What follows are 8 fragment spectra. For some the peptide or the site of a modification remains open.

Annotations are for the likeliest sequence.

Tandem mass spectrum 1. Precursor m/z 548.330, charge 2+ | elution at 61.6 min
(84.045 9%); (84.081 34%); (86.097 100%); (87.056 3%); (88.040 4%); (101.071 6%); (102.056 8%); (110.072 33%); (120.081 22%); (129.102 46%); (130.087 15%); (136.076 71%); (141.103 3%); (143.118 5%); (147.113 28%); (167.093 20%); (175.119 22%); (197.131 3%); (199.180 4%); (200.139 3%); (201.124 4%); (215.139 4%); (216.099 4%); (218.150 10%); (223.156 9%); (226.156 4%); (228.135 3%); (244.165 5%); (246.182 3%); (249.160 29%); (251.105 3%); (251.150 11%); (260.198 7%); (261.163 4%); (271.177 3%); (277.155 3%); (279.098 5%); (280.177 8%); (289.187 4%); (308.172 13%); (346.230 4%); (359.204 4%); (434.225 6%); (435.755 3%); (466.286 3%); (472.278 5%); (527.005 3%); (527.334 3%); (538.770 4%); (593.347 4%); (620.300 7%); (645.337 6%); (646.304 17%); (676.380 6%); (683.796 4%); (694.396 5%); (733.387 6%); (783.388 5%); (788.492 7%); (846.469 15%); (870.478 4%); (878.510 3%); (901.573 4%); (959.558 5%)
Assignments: {"84.081": "Imm-K-NH3", "86.097": "Imm-L/I", "110.072": "Imm-H", "129.102": "y1-H2O", "130.087": "y1-NH3", "147.113": "y1", "167.093": "a1", "200.139": "y2-H2O", "201.124": "y2-NH3", "218.150": "y2", "271.177": "y3-H2O", "280.177": "a2", "289.187": "y3", "308.172": "b2", "593.347": "b5", "676.380": "b6-H2O", "694.396": "b6", "788.492": "y8", "878.510": "b8", "901.573": "y9"}
Possible identities:
#1 H(cam)LSVVTLAAK (possible)
#2 (cam)-HLSVVTLAAK (unlikely)

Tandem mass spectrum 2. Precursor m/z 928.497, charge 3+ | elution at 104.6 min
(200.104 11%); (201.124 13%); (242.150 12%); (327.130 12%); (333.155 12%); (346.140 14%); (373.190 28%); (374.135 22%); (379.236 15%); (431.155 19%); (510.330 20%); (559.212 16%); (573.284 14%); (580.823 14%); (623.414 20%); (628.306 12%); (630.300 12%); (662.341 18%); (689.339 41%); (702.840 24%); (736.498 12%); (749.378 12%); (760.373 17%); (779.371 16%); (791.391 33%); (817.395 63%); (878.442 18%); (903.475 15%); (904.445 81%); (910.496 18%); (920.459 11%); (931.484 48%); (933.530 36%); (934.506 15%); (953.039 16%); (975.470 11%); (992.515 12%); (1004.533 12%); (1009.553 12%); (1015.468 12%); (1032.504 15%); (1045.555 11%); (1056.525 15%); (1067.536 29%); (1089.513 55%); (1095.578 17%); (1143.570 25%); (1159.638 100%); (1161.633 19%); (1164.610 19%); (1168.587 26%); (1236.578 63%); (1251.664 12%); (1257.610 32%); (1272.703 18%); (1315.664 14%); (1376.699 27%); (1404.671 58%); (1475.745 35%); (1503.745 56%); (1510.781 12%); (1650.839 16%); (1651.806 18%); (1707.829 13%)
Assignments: {"510.330": "b5", "623.414": "b6", "736.498": "b7", "933.530": "y8", "1015.468": "y18-NH3++", "1045.555": "y9-NH3", "1095.578": "b10", "1159.638": "y10", "1164.610": "b11-H2O", "1272.703": "y11", "1510.781": "b14"}
Possible identities:
#1 IPSLVILDDESEAQLPEFLADIVQK at M+1 (likely)

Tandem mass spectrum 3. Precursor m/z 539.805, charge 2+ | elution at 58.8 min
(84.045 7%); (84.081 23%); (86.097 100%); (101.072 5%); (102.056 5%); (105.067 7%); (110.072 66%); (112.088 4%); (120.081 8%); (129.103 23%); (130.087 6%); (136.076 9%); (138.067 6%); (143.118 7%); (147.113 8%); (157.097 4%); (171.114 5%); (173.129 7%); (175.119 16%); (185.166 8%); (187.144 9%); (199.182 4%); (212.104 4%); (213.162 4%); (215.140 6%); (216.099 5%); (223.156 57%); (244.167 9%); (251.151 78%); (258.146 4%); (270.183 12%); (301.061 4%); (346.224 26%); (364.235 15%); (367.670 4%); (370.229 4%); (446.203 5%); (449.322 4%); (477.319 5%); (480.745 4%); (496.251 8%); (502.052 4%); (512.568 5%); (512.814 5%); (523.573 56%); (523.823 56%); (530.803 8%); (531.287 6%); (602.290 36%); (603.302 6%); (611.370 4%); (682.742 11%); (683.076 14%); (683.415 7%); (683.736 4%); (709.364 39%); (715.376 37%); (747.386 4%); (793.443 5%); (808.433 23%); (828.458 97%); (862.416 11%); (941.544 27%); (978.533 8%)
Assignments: {"86.097": "Imm-L/I", "110.072": "Imm-H", "112.088": "Imm-R-NH3", "129.103": "int(GV-CO)", "143.118": "int(IG-CO)", "157.097": "int(GV)", "171.114": "int(IG)", "175.119": "y1", "223.156": "a2", "251.151": "b2", "270.183": "int(IGV)", "346.224": "b3-H2O", "364.235": "b3", "446.203": "y4", "449.322": "a4", "477.319": "b4", "530.803": "precursor-H2O++", "531.287": "precursor-NH3++", "602.290": "y6", "715.376": "y7", "828.458": "y8", "941.544": "y9"}
Possible identities:
#1 HLLIGVSSD(-h2o)R (possible)
#2 HLLIGVS(-h2o)SDR (unlikely)
#3 HLLIGVSS(-h2o)DR (unlikely)

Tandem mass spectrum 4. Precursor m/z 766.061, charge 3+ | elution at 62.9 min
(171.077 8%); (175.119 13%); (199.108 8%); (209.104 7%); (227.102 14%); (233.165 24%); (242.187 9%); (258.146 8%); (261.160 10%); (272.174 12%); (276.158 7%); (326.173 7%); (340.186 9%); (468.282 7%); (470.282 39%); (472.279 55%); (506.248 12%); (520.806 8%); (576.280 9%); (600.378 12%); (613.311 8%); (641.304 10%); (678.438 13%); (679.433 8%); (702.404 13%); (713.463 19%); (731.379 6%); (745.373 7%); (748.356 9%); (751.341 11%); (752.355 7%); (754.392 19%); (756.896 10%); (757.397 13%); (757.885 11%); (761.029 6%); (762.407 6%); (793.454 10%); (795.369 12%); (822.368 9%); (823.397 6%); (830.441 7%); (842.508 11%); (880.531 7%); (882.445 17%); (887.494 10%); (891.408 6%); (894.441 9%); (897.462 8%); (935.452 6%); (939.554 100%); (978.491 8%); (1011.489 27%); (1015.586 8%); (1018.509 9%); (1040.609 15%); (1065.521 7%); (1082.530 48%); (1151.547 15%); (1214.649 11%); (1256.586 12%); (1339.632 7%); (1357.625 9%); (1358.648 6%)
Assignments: {"199.108": "int(TP)", "227.102": "int(PE)", "233.165": "a2", "242.187": "int(LK)", "258.146": "y2-H2O", "261.160": "b2", "276.158": "y2", "326.173": "int(PVE)", "340.186": "int(PEL)", "468.282": "int(PELK)", "470.282": "y8++", "472.279": "y4", "506.248": "b8++", "520.806": "y9++", "600.378": "y5", "613.311": "a5", "641.304": "b5", "713.463": "y6", "754.392": "b6", "842.508": "y7", "882.445": "b7", "939.554": "y8", "1011.489": "b8", "1018.509": "y17++", "1040.609": "y9", "1065.521": "b9-NH3", "1082.530": "b9", "1214.649": "y10", "1256.586": "b10", "1339.632": "b11-H2O", "1357.625": "b11"}
Possible identities:
#1 FLNEHLQEAC(pam)TPELKPVEK (probable)
Formula: C102H162N26O32S
Cleavages seen: 13 of 18

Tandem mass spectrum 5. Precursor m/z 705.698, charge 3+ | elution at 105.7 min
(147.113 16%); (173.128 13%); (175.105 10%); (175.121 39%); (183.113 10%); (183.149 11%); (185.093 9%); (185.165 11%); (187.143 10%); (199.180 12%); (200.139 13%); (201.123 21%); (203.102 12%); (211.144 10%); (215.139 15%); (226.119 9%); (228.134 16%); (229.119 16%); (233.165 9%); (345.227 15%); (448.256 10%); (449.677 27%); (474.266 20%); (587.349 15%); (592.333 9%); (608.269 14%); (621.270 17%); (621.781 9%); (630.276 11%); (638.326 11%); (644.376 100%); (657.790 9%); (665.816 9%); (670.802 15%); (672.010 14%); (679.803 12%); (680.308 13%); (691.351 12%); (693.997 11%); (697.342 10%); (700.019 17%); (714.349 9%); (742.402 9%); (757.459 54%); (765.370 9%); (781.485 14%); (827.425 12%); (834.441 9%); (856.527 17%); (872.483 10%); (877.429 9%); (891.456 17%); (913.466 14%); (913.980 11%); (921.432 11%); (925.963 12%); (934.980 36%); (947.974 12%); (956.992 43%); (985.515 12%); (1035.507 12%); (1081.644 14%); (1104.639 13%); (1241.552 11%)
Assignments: {"173.128": "int(TV-CO)", "175.105": "a2", "175.121": "y1", "183.113": "int(TV-H2O)", "185.093": "b2-H2O", "201.123": "int(TV)", "203.102": "b2", "229.119": "int(DI)", "345.227": "y3", "474.266": "y4", "587.349": "y5", "644.376": "y6", "672.010": "y18+++", "700.019": "precursor-NH3+++", "742.402": "y13++", "757.459": "y7", "856.527": "y8", "913.466": "y16++", "947.974": "y17-H2O++", "956.992": "y17++", "1104.639": "y10", "1241.552": "b11-H2O"}
Possible identities:
#1 TTSNDIVEIFTVLGIEAVR, carrying a potassium ion in place of a proton (+37.956 Da) at an undetermined site (probable)

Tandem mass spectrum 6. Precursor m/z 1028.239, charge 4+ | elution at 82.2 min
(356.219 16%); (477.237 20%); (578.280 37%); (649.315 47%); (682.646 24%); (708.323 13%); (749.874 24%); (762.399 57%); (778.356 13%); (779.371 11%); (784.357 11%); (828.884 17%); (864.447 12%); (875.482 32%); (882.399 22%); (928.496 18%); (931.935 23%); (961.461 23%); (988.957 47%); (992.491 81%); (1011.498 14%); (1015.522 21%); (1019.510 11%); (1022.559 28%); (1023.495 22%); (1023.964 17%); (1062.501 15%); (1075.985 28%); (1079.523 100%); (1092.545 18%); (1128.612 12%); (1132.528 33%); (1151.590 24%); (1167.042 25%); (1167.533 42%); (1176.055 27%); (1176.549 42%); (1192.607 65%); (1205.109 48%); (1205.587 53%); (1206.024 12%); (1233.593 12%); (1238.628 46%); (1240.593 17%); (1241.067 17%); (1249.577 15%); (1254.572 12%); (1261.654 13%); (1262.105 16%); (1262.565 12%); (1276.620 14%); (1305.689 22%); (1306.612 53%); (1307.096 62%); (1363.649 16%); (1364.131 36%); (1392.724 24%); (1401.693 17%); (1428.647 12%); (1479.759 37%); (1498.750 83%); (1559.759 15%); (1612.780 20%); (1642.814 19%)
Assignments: {"477.237": "y5", "578.280": "y6", "649.315": "y7", "749.874": "y14++", "762.399": "y8", "784.357": "b22+++", "875.482": "y9", "882.399": "b17++", "931.935": "b18++", "988.957": "b19++", "1022.559": "y10", "1023.964": "precursor-NH3++++", "1075.985": "b20++", "1132.528": "b21++", "1151.590": "y11", "1167.042": "b22-H2O++", "1167.533": "b22-NH3++", "1176.055": "b22++", "1176.549": "b22++ isotope", "1238.628": "y12", "1241.067": "b23-NH3++", "1249.577": "b23++", "1254.572": "b12", "1306.612": "b24++", "1401.693": "y13", "1498.750": "y14", "1612.780": "y15"}
Possible identities:
#1 SNNTSKPSHSVDAHTAEVNC(pam)LSFNPYSEFILATGSADK (possible)

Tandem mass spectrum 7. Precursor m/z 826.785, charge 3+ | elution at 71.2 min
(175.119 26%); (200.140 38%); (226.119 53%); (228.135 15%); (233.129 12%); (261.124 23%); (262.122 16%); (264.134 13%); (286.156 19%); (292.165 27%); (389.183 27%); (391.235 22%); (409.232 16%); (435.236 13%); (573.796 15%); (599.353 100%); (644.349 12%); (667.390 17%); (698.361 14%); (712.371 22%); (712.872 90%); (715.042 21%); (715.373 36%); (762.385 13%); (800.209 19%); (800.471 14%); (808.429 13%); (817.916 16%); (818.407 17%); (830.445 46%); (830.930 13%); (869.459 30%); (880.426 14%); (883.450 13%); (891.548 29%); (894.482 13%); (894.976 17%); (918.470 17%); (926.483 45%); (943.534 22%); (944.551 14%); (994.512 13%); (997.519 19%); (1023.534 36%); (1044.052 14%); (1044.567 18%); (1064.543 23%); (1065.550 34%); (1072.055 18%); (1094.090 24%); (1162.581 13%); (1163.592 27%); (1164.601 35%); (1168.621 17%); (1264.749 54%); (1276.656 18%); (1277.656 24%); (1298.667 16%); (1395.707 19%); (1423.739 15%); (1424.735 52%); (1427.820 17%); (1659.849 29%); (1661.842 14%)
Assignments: {"292.165": "b2", "391.235": "b3", "644.349": "y11-H2O++", "667.390": "y6", "800.471": "b6-H2O", "830.445": "y7", "894.482": "y16++", "894.976": "y16++ isotope", "943.534": "y8", "1044.052": "y18++", "1659.849": "y15"}
Possible identities:
#1 YKVWIKPGAEQSFLYGNHVLK at M+1 (probable)
Formula: C119H177N29O29
Cleavages seen: 7 of 20

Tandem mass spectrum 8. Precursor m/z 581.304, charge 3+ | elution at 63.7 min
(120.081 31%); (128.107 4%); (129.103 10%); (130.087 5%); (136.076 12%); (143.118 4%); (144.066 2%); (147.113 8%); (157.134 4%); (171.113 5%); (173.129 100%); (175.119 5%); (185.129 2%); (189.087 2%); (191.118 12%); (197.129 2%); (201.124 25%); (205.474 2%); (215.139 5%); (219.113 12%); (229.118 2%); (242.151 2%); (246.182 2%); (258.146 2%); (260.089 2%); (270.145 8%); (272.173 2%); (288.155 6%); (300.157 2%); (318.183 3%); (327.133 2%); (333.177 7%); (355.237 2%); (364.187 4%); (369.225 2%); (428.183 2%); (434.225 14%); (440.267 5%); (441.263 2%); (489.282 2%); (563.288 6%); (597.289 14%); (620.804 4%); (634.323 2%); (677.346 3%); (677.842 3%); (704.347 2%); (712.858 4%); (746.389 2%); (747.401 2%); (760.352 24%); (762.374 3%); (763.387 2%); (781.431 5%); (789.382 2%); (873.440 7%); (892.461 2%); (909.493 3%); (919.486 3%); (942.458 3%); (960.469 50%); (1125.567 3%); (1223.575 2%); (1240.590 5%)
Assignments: {"120.081": "Imm-F", "129.103": "y1-H2O", "130.087": "y1-NH3", "147.113": "y1", "191.118": "a2", "219.113": "b2", "242.151": "int(AVA)", "246.182": "y2", "300.157": "int(ALD)", "318.183": "b3", "355.237": "int(AVAL)", "440.267": "y3", "563.288": "y9++", "620.804": "y10++", "677.346": "y11++", "677.842": "y11++ isotope", "712.858": "y12++", "781.431": "y6", "789.382": "b14-H2O++", "892.461": "y7-NH3", "909.493": "y7", "1125.567": "y9", "1223.575": "y10-NH3", "1240.590": "y10"}
Possible identities:
#1 FAVALDSEQNNIH(cam)VK (probable)
Formula: C76H120N22O25
Cleavages seen: 10 of 14

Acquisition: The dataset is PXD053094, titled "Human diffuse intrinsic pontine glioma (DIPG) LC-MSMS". Source species: Homo sapiens. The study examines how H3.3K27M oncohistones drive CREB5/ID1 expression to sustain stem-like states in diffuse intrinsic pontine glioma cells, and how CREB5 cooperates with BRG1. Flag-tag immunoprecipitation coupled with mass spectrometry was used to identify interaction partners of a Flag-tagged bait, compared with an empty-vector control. Whole-cell lysates of DIPG cells immunoprecipitated with anti-Flag affinity gel, eluates run on SDS-PAGE, Coomassie-stained bands excised, in-gel digested and analysed by LC-MS/MS on a Q Exactive HF; database search against human UniProt at 1% FDR. Recorded for this sample: material: anti-Flag immunoprecipitate from whole-cell lysate; extract: Flag affinity pull-down, SDS-PAGE gel bands. Digestion was done with trypsin. Note that the data were acquired on Q Exactive HF with HCD fragmentation.